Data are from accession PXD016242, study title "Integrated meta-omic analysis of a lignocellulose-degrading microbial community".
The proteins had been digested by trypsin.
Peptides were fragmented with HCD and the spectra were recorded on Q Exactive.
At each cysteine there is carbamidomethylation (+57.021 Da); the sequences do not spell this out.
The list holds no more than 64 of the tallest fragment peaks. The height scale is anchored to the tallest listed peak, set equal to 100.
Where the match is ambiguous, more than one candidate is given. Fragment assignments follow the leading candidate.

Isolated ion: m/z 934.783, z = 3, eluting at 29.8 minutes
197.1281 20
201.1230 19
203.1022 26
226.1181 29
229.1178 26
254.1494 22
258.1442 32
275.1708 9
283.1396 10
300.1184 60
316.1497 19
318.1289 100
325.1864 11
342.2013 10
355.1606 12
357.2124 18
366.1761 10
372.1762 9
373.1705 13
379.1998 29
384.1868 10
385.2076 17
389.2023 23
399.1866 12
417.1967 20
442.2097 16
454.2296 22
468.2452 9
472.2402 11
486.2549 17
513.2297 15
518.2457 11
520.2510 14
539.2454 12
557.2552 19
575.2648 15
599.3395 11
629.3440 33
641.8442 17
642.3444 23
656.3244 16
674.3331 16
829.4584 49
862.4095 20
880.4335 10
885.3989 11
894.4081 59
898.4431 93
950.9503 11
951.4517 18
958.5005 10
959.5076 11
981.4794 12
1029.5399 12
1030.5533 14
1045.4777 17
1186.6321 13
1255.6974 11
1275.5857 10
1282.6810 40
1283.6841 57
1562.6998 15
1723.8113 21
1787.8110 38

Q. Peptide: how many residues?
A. A total of 26 residues.

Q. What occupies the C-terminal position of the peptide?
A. It is lysine (K).

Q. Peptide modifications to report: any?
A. Yes. Mods: oxidation on M18.

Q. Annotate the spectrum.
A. 379.1998 (y3 +TMK), 629.3440 (y5 +HI), 898.4431 (y8 +PGD), 1045.4777 (y9 +M[Oxidation]), 1275.5857 (y11 +MV), 1562.6998 (y14 +GTE), 1787.8110 (y16 +PQ), 894.4081 (y16(2+)), 950.9503 (y17(2+) +L), 203.1022 (b2 +TT), 318.1289 (b3 +D), 417.1967 (b4 +V), 518.2457 (b5 +T), 575.2648 (b6 +G), 674.3331 (b7 +V), 880.4335 (y8-H2O), 981.4794 (y9-CH4SO), 1723.8113 (y16-CH4SO), 862.4095 (y16-CH4SO(2+)), 885.3989 (y16-H2O(2+)), 300.1184 (b3-H2O), 399.1866 (b4-H2O), 557.2552 (b6-H2O), 656.3244 (b7-H2O), 389.2023 (a4), 201.1230 (int(VT)), 226.1181 (int(PQ)), 229.1178 (int(VE)), 258.1442 (int(VTG)), 283.1396 (int(PQG)), 316.1497 (int(TDV)), 342.2013 (int(VEL)), 357.2124 (int(VTGV)), 366.1761 (int(DHI)), 373.1705 (int(DVTG)), 384.1868 (int(PQGT)), 385.2076 (int(GVVE)), 468.2452 (int(ELPQ)), 513.2297 (int(PQGTE)), 520.2510 (int(PGDHI)), 951.4517 (y17(2+) 13C)

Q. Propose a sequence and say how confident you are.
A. TTDVTGVVELPQGTEMVM[Oxidation]PGDHITMK
Certainty: highly likely
Probable second peptide in the scan: VPVSTKEELSLAYTPGVAEPCLAIQK, charge 3, m/z 934.16; its peaks: 197.1281 (b2), 275.1708 (y2), 829.4584 (y7), 958.5005 (y8), 1029.5399 (y9), 1282.6810 (y12)